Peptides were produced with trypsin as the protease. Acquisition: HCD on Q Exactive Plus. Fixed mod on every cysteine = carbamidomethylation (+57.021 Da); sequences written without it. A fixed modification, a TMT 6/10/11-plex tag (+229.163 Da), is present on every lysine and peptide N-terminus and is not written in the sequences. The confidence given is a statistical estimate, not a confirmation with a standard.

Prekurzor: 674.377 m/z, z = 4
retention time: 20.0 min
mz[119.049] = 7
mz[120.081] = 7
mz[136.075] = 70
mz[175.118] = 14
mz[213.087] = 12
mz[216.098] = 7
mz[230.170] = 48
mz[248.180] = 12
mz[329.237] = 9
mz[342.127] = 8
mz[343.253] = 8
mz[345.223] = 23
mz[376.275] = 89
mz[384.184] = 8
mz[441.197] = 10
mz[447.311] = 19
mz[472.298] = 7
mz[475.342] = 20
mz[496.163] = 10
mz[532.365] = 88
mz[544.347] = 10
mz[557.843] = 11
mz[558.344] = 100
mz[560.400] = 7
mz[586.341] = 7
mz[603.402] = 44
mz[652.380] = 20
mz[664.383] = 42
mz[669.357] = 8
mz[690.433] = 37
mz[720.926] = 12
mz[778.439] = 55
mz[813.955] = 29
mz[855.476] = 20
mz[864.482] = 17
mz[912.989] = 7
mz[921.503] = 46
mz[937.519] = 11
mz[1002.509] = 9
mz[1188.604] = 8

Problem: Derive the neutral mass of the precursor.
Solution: From (m/z − 1.00728) × 4 we get 2693.479 Da.

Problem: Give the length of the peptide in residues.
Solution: 19 residues long.

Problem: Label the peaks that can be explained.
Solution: y1 at 376.275 | y2 at 475.342 | y3 at 532.365 | y4 at 603.402 | y5 at 690.433 | b1 at 343.253 | b2 at 472.298 | b3 at 586.341 | b6++ at 558.344 | b8++ at 664.383 | b9++ at 720.926 | b10++ at 778.439 | b11++ at 813.955 | b12++ at 864.482 | b13++ at 921.503 | b12-H2O++ at 855.476 | b13-NH3++ at 912.989 | int(PD) at 213.087 | int(TN) at 216.098 | int(PDLD) at 441.197 | Y immonium at 136.075 | tag ion at 230.170

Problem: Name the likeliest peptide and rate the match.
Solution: LENATKPDLDATNYSAGVK
ID confidence: very high
Other candidates: none

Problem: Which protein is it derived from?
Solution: Attachment protein (atsE, A0A222ERK7), residues 31 to 49.